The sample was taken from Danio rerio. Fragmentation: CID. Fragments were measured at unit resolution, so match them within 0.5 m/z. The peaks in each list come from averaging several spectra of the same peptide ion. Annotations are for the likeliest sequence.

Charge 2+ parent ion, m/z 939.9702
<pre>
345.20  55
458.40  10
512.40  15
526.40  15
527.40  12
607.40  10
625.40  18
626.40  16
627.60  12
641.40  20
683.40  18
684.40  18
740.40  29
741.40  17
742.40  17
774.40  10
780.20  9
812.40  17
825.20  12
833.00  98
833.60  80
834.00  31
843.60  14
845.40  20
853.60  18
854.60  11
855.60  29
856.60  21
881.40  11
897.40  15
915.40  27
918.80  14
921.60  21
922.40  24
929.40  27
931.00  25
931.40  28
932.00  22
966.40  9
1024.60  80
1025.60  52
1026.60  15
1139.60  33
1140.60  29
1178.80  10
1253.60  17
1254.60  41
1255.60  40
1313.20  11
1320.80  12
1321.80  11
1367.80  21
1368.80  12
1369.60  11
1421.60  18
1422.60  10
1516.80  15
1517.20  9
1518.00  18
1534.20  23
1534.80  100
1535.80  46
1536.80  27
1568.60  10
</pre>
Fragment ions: y3 (345.20), y4 (458.40), y6 (626.40), y7 (683.40), y8 (812.40), y10 (1024.60), y11 (1139.60), y12 (1254.60), y13 (1367.80), y16++ (833.00), b6 (625.40), b7 (740.40), b8 (855.60), b12 (1253.60), b14 (1421.60), b15 (1534.80), b6-H2O (607.40), b15-H2O (1516.80), b5 or y5-NH3 (512.40), parent-H2O++ (931.00), b7 isotope (741.40), b8 isotope (856.60), y10 isotope (1025.60), y11 isotope (1140.60), y12 isotope (1255.60), y13 isotope (1368.80), b14 isotope (1422.60), b15 isotope (1535.80)
Candidate sequences:
* VDPSLLDDPDEGPALPTK [confident, 99%]
Mods: none; Formula: C82H131N19O31; Theoretical neutral mass: 1877.9258 Da